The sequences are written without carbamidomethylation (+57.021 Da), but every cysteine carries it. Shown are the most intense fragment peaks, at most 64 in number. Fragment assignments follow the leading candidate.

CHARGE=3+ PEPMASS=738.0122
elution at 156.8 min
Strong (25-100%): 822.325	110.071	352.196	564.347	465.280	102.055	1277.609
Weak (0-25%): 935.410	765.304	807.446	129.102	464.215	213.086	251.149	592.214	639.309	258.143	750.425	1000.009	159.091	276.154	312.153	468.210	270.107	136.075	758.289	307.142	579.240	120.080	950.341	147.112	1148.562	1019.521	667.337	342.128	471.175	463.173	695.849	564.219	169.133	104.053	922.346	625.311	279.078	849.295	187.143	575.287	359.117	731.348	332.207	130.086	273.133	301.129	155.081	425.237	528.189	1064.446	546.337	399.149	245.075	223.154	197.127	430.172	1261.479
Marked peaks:
| m/z | ion |
|---|---|
| 102.055 | imm. E |
| 104.053 | imm. M |
| 110.071 | imm. H |
| 129.102 | y1-H2O |
| 130.086 | y1-NH3 |
| 147.112 | y1 |
| 155.081 | internal-GP |
| 159.091 | imm. W |
| 187.143 | a2 |
| 197.127 | b2-H2O |
| 213.086 | internal-PD |
| 223.154 | internal-LH-CO |
| 245.075 | internal-DE |
| 251.149 | internal-LH |
| 258.143 | y2-H2O |
| 270.107 | internal-GPD |
| 276.154 | y2 |
| 342.128 | internal-PDE |
| 352.196 | b3 |
| 359.117 | internal-GGED |
| 399.149 | internal-GPDE |
| 464.215 | y4 |
| 465.280 | b4 |
| 468.210 | y9^2 |
| 546.337 | b5-H2O |
| 564.347 | b5 |
| 579.240 | y5 |
| 639.309 | b11^2 |
| 695.849 | b12^2 |
| 750.425 | b6 |
| 765.304 | y7 |
| 807.446 | b7 |
| 822.325 | y8 |
| 935.410 | y9 |
| 1019.521 | b9 |
| 1064.446 | y10 |
| 1148.562 | b10 |
| 1277.609 | b11 |
Top candidate: TLHLVWGPDEEIGGEDGMEK
Confidence: 99%
Formula: C96H146N24O34S; Precursor mass error: -0.3 ppm; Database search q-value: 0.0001; From protein: N-acyl-aliphatic-L-amino acid amidohydrolase (Bm17575, A0A4E9FDX0); Position in protein: 145-164; Protein's organism: Brugia malayi; Observed mass: 2211.015 Da; Order taken from the database: T1-H3, P8-D9, G14-E15, G17-M18

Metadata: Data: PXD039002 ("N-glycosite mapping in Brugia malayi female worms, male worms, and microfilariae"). Taxon: Brugia malayi. enzyme=trypsin. Instrument: Q Exactive.